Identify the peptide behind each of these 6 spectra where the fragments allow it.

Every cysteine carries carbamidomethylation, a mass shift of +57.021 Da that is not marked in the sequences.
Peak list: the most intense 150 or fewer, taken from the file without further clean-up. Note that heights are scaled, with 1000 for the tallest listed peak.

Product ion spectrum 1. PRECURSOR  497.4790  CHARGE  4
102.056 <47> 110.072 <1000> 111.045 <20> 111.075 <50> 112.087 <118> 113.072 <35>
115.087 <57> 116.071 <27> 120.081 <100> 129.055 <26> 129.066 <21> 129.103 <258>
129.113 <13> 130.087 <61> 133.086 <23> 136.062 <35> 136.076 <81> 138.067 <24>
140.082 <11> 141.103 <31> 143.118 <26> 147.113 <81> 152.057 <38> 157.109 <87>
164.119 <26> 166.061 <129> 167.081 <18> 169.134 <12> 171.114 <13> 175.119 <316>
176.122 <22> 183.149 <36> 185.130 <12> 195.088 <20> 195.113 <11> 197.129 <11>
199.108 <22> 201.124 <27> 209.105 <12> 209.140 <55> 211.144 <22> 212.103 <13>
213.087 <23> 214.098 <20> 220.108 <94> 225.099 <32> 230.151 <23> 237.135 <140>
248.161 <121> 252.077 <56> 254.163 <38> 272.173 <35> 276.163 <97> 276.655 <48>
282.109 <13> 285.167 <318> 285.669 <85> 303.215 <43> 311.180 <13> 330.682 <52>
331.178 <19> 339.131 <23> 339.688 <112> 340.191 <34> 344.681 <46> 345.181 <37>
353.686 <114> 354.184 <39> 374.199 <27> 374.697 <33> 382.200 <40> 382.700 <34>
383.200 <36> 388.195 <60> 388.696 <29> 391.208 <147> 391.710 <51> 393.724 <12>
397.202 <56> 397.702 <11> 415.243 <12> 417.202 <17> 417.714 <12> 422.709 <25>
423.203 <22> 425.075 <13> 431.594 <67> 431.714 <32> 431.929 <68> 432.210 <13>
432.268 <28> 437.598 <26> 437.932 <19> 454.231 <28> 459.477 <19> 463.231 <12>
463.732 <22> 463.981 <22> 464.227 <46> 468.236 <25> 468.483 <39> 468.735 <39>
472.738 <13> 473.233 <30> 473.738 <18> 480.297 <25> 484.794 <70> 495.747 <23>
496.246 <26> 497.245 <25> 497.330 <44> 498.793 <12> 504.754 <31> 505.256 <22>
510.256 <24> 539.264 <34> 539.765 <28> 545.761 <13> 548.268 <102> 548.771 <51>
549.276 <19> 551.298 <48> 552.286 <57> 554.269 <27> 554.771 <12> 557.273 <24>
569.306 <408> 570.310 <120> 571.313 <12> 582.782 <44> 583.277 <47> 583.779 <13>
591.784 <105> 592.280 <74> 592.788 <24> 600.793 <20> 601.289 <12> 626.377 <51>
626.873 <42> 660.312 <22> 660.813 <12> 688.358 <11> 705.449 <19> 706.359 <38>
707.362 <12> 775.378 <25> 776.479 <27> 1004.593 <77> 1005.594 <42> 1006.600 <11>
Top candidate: no peptide assigned

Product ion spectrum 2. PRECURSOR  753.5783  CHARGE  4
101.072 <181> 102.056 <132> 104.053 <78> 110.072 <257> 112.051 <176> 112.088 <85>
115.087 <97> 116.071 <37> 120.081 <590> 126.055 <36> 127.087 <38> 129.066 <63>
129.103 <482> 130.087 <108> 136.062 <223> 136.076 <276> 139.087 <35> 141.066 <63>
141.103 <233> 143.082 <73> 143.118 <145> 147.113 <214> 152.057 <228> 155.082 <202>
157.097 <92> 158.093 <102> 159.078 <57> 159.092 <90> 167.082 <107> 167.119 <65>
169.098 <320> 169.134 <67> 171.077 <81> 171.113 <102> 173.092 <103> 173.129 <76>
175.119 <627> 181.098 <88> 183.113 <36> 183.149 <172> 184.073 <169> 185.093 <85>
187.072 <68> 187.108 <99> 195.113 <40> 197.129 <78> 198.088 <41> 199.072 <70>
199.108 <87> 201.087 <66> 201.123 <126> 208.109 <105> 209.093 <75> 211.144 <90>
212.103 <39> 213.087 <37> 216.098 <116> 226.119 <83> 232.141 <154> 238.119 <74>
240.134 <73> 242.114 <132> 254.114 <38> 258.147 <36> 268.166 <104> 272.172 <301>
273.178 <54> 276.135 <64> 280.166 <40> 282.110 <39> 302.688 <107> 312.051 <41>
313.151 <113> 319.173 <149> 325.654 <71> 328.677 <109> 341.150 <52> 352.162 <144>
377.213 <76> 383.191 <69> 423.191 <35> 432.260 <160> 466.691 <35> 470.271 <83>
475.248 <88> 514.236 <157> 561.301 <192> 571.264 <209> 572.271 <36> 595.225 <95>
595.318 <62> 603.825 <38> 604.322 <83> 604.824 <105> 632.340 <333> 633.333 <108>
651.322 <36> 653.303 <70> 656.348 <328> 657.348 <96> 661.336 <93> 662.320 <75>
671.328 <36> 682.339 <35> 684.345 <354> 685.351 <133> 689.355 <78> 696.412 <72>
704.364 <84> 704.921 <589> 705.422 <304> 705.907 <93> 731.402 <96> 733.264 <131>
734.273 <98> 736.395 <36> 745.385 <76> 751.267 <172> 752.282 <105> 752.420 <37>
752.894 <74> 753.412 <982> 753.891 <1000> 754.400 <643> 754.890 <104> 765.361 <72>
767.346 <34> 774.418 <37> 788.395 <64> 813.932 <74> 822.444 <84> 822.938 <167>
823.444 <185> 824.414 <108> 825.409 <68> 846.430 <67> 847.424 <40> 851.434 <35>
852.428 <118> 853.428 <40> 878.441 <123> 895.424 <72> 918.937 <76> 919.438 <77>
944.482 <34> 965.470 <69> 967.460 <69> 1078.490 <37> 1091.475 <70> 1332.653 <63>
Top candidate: no reliable match

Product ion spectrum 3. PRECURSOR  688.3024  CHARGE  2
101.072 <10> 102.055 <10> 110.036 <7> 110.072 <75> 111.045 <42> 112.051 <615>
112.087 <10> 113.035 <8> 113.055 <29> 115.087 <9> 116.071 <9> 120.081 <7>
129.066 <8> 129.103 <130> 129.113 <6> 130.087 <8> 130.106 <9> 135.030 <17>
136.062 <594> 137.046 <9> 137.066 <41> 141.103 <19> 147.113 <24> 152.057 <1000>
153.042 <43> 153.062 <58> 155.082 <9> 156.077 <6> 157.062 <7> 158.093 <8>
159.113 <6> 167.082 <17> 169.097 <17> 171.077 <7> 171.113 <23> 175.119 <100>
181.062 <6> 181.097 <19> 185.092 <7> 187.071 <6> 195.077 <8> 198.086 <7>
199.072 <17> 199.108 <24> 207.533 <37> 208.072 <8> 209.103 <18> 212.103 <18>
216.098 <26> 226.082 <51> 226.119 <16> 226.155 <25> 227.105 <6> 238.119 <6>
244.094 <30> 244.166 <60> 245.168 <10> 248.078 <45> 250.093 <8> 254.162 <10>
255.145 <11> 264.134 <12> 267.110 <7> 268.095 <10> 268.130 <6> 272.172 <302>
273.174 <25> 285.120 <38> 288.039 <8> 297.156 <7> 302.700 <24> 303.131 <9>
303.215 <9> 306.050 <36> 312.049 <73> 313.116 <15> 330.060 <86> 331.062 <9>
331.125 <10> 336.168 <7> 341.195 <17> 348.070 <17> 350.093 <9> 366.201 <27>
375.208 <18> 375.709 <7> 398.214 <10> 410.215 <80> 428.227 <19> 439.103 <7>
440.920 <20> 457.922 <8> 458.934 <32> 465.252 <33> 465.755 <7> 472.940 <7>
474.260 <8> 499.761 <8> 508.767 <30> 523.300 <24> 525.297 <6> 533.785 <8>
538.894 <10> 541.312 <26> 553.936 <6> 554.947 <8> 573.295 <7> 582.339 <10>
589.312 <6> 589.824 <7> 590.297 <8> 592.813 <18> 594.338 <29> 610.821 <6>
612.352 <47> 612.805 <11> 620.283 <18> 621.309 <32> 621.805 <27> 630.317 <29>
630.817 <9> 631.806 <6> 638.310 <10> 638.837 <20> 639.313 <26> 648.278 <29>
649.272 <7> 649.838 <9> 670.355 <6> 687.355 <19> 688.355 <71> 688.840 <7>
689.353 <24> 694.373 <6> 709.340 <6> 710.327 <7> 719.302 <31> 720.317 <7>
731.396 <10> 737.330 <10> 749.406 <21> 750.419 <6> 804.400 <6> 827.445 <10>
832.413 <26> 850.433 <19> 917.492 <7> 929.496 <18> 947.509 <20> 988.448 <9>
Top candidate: ENSPTHALSS[Phospho]PR (probable)
Explained peaks: 102.055 a1, 110.072 Imm-H, 112.087 Imm-R-NH3, 129.113 Imm-R, 158.093 y1-NH3, 175.119 y1, 216.098 a2, 226.082 b2-H2O, 244.094 b2, 254.162 y2-H2O, 255.145 y2-NH3, 272.172 y2, 273.174 y2 isotope, 303.131 a3, 313.116 b3-H2O, 331.125 b3, 336.168 int(PTH), 341.195 y3-H3PO4, 375.208 y7-H3PO4++, 375.709 y7-H3PO4++ isotope, 428.227 y4-H3PO4, 474.260 y9-H3PO4++, 541.312 y5-H3PO4, 612.352 y6-H3PO4, 639.313 precursor-H3PO4++, 648.278 b6-H2O, 649.272 b6-NH3, 709.340 a7, 710.327 y6, 719.302 b7-H2O, 720.317 b7-NH3, 737.330 b7, 749.406 y7-H3PO4, 750.419 y7-H3PO4 isotope, 832.413 b8-H2O, 850.433 b8, 947.509 y9-H3PO4

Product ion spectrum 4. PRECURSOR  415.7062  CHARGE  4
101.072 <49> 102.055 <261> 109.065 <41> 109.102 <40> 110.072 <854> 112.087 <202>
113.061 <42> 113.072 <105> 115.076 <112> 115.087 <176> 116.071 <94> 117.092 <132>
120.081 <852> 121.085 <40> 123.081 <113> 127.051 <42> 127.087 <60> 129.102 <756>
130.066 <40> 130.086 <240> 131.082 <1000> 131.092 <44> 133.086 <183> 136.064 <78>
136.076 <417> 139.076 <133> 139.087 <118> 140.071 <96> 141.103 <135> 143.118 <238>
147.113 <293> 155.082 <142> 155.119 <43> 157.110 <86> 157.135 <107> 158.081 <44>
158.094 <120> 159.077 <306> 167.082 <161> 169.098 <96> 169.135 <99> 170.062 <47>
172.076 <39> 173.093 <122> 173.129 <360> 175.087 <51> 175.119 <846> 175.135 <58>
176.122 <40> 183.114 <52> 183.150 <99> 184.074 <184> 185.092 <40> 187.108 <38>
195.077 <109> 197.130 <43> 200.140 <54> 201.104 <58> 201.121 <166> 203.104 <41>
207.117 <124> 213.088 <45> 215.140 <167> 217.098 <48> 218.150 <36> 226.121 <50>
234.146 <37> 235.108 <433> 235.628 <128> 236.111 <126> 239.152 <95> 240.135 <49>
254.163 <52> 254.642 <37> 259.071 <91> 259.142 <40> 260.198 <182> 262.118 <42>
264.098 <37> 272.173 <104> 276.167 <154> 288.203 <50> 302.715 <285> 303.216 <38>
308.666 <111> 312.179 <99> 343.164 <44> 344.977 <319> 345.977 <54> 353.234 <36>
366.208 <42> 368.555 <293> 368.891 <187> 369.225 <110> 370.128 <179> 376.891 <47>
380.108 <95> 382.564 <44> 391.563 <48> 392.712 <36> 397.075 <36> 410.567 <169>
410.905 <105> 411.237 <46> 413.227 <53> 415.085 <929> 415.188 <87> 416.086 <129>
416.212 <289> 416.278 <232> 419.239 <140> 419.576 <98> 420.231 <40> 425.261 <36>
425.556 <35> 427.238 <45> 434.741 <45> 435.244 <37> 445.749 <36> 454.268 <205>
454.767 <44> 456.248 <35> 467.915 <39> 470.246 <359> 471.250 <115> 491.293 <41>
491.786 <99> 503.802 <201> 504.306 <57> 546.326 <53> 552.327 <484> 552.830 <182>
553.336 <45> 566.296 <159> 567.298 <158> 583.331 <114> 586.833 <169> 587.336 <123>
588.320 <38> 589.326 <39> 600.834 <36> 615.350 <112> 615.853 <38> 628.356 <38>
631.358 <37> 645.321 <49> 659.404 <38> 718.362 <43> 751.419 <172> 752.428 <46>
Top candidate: unknown

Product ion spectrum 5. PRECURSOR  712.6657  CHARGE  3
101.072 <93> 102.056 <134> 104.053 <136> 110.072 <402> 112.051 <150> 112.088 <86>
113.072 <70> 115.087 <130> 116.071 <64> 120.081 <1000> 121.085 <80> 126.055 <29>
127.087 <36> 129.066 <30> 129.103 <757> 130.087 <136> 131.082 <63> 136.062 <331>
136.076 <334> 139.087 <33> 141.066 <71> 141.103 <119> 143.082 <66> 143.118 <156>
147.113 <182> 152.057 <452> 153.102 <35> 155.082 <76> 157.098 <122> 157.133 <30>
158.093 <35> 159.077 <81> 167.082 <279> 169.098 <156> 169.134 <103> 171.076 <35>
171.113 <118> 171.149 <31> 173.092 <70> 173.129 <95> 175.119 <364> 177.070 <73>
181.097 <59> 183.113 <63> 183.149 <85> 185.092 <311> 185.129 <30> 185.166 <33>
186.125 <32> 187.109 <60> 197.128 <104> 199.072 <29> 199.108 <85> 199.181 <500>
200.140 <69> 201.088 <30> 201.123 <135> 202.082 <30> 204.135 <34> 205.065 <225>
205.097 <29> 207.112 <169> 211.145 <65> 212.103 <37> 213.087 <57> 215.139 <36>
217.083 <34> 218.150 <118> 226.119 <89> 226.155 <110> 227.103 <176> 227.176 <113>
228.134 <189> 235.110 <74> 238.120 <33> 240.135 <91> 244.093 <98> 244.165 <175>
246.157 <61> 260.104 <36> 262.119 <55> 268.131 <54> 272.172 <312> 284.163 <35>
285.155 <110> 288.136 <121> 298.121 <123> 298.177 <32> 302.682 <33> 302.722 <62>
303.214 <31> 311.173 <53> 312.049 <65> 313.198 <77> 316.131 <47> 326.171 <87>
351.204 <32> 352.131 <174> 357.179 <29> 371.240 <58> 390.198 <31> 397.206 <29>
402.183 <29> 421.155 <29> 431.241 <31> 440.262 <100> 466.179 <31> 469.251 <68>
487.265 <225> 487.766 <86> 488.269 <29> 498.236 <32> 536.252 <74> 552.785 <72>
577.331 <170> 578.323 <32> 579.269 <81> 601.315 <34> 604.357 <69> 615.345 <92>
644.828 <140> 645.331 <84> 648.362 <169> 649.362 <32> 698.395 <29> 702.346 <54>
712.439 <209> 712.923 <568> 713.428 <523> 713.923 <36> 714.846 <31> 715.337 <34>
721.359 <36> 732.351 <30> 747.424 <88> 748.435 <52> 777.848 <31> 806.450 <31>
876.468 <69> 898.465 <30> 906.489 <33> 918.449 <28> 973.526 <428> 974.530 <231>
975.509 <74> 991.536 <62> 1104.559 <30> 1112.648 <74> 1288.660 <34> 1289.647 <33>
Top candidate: not identified

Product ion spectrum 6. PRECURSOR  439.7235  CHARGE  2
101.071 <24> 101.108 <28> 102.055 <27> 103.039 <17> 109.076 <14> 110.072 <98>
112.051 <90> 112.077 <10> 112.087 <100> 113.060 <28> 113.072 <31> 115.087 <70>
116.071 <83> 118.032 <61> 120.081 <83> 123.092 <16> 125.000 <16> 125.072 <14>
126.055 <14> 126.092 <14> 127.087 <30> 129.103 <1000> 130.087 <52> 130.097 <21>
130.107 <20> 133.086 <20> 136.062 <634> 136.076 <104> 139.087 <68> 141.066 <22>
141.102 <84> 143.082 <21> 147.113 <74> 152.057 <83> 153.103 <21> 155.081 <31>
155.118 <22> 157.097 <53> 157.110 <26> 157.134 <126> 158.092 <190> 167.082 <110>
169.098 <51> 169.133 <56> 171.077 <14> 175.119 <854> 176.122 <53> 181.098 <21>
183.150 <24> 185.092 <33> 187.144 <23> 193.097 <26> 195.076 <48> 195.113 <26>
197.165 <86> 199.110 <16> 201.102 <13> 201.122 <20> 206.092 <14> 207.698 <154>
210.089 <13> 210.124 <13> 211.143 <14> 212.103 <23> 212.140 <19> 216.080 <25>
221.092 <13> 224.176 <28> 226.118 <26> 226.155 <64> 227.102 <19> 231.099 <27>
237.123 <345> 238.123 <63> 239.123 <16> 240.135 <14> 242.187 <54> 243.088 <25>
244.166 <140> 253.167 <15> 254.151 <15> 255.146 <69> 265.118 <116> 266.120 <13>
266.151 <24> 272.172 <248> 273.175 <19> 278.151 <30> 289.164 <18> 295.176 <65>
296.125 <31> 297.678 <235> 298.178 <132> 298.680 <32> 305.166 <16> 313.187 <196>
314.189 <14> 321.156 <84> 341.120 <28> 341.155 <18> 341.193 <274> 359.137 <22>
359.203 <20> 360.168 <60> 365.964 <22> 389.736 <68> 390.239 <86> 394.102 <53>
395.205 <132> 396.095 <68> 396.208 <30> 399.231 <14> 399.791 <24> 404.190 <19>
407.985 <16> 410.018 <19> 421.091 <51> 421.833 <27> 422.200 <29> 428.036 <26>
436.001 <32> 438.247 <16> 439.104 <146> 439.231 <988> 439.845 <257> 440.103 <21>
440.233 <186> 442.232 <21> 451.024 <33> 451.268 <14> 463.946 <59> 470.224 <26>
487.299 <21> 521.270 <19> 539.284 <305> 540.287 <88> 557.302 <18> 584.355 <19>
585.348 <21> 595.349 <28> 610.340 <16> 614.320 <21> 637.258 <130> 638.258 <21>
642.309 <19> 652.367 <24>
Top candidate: not identified

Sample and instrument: The material is from Neurospora crassa. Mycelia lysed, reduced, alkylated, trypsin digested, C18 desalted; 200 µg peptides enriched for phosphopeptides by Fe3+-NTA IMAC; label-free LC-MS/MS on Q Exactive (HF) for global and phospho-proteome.